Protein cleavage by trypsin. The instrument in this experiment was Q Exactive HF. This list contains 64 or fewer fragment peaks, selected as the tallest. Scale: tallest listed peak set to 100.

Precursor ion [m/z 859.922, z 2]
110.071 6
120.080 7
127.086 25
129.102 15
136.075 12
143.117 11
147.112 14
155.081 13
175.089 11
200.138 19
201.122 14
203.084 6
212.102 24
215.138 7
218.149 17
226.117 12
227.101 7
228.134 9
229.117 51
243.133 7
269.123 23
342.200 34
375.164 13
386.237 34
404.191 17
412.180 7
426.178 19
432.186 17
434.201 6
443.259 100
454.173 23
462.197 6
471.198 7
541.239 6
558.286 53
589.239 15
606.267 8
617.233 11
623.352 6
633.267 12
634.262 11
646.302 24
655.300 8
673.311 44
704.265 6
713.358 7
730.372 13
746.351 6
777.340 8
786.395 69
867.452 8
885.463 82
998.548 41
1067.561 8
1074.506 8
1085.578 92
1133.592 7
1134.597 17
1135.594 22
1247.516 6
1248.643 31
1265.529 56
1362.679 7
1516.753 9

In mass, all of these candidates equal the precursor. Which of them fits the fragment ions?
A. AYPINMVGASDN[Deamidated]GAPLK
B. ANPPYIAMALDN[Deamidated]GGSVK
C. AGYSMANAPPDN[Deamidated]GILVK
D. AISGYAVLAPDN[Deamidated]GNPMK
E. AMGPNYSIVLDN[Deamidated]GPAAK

E fits best. Count the b and y ions that match: 1 for A, 1 for B, 2 for C, 1 for D and 17 for E.

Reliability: 0.99
Assigned peaks:
  147.11 y1
  218.15 y2
  386.24 y4
  443.26 y5
  558.29 y6
  673.31 y7
  786.40 y8
  885.46 y9
  998.55 y10
  1085.58 y11
  1248.64 y12
  1362.68 y13
  730.37 y14++
  1516.75 y15
  203.08 b2
  471.20 b5
  634.26 b6
  129.10 y1-H2O
  200.14 y2-H2O
  201.12 y2-NH3
  655.30 y7-H2O
  867.45 y9-H2O
  1067.56 y11-H2O
  454.17 b5-NH3
  617.23 b6-NH3
  704.27 b7-NH3
  175.09 a2
  606.27 a6
  127.09 int(GP-CO)
  155.08 int(GP)
  212.10 int(PN)
  226.12 int(GPA)
  229.12 int(LD)
  269.12 int(GPN)
  375.16 int(PNY)
  432.19 int(GPNY)
  462.20 int(PNYS)
  136.08 immonium Y